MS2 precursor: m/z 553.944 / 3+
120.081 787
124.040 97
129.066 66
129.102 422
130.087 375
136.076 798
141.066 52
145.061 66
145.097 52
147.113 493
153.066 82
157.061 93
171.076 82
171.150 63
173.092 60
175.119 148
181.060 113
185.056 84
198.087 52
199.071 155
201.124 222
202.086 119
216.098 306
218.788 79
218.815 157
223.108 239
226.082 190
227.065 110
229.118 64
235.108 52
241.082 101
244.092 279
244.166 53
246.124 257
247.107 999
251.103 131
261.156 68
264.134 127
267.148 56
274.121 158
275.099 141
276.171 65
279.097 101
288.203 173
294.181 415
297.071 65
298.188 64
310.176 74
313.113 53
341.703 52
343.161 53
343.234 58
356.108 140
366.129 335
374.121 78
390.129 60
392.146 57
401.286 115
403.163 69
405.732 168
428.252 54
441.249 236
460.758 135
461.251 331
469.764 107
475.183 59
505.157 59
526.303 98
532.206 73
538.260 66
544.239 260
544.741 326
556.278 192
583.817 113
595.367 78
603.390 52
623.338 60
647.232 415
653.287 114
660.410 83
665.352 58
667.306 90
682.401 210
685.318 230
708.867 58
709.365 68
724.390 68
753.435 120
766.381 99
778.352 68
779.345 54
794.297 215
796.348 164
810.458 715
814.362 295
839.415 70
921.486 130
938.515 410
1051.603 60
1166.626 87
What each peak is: 175.12 = y1 +R | 288.20 = y2 +L | 401.29 = y3 +L | 595.37 = y4 +H[Carbamidomethyl] | 298.19 = y4²⁺ | 682.40 = y5 +S | 341.70 = y5²⁺ | 753.44 = y6 +A | 810.46 = y7 +G | 405.73 = y7²⁺ | 938.52 = y8 +Q | 469.76 = y8²⁺ | 1051.60 = y9 +I | 526.30 = y9²⁺ | 1166.63 = y10 +D | 583.82 = y10²⁺ | 665.35 = y11²⁺ +Y | 708.87 = y12²⁺ +S | 244.09 = b2 +NE | 921.49 = y8-NH3 | 460.76 = y8-H2O²⁺ | 461.25 = y8-NH3²⁺ | 226.08 = b2-H2O | 227.07 = b2-NH3 | 313.11 = b3-H2O | 216.10 = a2 | 366.13 = int(SYD) | 136.08 = imm Y | 709.37 = y12²⁺ iso1
Peptide: NESYDIQGASH[Carbamidomethyl]LLR - highly likely, 90%
PTMs: carbamidomethylation on H11 | Elemental formula: C70H110N22O25 | Theoretical neutral mass: 1658.8012 Da | Bond coverage: 12 of 13 | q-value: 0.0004 | Protein match: AT02348p (UQCR-C2, Q9VV75) | Protein positions: 65-78 | Taxon: Drosophila melanogaster | Order not shown by the fragments: N1-E2

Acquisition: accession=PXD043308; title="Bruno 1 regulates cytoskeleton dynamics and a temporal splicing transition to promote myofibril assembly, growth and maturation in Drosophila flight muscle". Derived from Drosophila melanogaster. Recorded for this sample: material: flight muscle. Digestion protease: trypsin. Spectra were acquired by HCD fragmentation; the instrument was Q Exactive HF.